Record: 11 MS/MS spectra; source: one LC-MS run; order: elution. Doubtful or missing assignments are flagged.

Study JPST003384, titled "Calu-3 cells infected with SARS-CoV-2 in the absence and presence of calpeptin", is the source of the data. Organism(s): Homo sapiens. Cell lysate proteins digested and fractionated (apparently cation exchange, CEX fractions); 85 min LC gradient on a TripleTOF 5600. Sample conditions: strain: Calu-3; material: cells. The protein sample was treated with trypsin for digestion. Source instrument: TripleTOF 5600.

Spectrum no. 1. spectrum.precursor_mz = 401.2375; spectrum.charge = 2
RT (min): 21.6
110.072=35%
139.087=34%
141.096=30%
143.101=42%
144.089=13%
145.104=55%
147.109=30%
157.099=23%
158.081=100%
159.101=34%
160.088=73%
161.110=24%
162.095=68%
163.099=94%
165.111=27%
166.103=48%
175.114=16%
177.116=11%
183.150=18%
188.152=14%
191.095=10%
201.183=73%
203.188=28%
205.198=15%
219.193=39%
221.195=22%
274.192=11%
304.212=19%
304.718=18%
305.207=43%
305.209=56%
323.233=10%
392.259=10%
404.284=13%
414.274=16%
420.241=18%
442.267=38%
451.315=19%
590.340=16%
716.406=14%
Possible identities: not identified
Precursor neutral mass: 800.460 Da

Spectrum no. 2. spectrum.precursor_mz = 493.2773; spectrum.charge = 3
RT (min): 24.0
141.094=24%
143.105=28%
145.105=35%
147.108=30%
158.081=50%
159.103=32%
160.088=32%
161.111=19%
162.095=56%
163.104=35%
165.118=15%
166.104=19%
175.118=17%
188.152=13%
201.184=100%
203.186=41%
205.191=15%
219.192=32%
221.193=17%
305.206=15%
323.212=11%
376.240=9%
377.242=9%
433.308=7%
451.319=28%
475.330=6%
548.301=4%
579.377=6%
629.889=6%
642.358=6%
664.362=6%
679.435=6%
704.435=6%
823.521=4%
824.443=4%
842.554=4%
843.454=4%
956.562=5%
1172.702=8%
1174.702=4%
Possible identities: none found
Precursor neutral mass: 1476.810 Da

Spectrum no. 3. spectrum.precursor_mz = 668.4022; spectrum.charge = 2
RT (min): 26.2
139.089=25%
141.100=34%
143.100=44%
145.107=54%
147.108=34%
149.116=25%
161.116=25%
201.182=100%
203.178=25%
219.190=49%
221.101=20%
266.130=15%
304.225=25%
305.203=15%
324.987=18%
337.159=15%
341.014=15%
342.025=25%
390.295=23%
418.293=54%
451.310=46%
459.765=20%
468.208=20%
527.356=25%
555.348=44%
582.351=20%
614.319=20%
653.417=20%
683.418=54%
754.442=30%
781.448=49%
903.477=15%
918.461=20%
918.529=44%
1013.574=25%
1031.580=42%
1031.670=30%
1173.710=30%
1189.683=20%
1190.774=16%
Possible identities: no confident match
Precursor neutral mass: 1334.790 Da

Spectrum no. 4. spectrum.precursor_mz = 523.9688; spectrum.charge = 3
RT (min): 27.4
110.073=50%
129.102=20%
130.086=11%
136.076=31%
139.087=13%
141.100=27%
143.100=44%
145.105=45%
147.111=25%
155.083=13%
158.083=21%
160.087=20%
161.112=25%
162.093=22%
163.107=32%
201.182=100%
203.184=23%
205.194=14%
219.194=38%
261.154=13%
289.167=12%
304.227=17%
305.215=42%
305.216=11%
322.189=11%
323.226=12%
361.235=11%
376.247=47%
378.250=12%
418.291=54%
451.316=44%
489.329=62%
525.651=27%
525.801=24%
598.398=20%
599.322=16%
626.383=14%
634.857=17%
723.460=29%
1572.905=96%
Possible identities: not identified
Precursor neutral mass: 1568.885 Da

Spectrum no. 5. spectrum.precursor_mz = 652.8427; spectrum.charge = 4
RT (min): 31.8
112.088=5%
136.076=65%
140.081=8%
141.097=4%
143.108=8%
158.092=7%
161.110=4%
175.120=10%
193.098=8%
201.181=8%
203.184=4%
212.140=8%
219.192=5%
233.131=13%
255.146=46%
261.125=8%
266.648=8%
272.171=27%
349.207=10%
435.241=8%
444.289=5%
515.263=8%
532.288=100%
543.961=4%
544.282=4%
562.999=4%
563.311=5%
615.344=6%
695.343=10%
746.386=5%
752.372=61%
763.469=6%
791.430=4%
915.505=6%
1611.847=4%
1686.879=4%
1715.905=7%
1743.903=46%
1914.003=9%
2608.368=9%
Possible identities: unknown
Precursor neutral mass: 2607.342 Da

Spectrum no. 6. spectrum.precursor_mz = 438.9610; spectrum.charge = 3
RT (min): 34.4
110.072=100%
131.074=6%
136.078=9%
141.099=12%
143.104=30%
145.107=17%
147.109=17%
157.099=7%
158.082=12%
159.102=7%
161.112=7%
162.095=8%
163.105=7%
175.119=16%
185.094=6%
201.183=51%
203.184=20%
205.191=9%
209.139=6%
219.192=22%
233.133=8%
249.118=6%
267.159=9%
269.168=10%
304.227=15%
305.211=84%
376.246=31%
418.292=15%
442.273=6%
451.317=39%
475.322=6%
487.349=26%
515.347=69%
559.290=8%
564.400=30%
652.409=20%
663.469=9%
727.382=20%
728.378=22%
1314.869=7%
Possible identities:
1) [+304.2054]-LPRRISLR 30%
Precursor neutral mass: 1313.861 Da
What each peak is: 175.12 is y(1), 305.21 is intact tag, 418.29 is b(1), 487.35 is a(2), 515.35 is b(2), 1314.87 is prec

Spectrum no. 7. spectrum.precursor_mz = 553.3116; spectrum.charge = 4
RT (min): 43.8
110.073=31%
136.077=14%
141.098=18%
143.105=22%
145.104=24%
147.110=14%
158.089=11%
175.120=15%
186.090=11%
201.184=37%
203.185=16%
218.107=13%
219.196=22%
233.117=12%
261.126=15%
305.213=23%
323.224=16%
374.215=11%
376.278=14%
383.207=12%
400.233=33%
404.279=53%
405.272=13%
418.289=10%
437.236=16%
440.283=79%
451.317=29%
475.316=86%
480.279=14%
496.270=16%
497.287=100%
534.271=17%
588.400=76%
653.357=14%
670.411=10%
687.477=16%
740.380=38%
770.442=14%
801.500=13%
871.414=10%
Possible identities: unidentified
Precursor neutral mass: 2209.217 Da

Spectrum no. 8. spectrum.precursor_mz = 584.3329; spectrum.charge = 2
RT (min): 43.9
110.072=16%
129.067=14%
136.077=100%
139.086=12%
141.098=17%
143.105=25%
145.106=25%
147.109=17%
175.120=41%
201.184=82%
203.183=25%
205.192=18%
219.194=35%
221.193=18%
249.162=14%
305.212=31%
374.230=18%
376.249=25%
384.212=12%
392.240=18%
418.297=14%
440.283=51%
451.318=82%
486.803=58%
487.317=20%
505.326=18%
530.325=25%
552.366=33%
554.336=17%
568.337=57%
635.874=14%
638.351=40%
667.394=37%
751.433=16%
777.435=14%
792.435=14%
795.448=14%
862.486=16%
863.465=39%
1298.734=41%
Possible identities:
1) [+304.2054]-AFDIIER 55%
Precursor neutral mass: 1166.651 Da
What each peak is: 175.12 is y(1), 305.21 is intact tag, 376.25 is b(1), 530.33 is y(4), 638.35 is b(3), 751.43 is b(4), 792.44 is y(6)

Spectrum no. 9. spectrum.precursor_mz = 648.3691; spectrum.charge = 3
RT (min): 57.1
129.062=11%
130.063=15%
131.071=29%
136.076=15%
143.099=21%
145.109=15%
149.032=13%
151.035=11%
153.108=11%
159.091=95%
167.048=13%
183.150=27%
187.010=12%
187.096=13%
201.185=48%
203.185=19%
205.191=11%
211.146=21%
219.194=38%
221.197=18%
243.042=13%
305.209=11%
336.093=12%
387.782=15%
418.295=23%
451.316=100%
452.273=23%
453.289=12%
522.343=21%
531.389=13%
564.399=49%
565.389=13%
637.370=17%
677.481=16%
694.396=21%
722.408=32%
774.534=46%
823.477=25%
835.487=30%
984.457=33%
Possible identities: unidentified
Precursor neutral mass: 1942.085 Da

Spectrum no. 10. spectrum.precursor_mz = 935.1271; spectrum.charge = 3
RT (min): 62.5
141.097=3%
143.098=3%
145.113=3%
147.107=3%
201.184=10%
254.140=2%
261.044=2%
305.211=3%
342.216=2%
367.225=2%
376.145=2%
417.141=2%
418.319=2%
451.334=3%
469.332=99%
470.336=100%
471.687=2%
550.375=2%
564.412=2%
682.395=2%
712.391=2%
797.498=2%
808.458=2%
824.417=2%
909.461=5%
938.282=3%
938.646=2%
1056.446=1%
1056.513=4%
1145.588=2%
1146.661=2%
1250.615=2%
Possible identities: no peptide assigned
Precursor neutral mass: 2802.359 Da

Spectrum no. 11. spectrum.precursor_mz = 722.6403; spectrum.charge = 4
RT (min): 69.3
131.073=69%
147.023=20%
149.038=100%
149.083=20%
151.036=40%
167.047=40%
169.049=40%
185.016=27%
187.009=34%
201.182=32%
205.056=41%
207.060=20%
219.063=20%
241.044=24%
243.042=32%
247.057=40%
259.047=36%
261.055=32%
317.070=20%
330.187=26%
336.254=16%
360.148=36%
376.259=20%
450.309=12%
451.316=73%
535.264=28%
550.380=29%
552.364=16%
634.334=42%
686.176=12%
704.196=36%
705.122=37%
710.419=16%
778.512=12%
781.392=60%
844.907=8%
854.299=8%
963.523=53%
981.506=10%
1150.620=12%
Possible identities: unknown
Precursor neutral mass: 2886.532 Da